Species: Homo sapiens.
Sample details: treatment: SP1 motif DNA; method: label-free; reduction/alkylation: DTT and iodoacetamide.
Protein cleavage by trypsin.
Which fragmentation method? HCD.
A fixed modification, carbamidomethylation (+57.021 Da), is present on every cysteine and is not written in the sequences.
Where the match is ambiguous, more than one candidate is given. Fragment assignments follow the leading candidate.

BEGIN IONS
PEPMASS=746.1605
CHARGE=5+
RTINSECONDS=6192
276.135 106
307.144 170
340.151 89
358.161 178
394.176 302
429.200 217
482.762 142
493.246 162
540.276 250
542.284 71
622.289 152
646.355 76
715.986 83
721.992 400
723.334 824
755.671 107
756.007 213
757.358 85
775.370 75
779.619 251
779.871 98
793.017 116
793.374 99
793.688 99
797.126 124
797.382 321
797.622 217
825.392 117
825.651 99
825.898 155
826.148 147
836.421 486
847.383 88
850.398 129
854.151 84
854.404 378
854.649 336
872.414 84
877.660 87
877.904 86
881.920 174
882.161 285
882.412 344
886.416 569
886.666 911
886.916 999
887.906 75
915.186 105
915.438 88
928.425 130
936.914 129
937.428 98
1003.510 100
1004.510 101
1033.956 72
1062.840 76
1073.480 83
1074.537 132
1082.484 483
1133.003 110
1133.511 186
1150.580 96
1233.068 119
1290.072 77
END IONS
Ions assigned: 307.144 y2 | 394.176 y3 | 493.246 y4 | 622.289 y5 | 723.334 y6 | 836.421 y7 | 482.762 y8++ | 540.276 y9++ | 757.358 y13++ | 936.914 y16++ | 1033.956 y18++ | 1082.484 y19++ | 721.992 y19+++ | 1133.003 y20++ | 755.671 y20+++ | 847.383 y22+++ | 429.200 b4 | 542.284 b5 | 1073.480 y19-H2O++ | 276.135 AGF internal | 340.151 LED-H2O internal | 358.161 LED internal | 756.007 y20+++ M+1 | 1133.511 y20++ M+1
Call: ALEDLAGFKELFQTPGHTEESMTDDKITEVSCK (0.99)
PTMs: only the fixed ones
Calculated mass: 3725.7441 Da
Error: +5.9 ppm
Intensity explained: 40%
Residues the ladder does not order: A1-D4, A6-L11, F12-Q13, G16-H17, T18-E20, S21-D24, C32-K33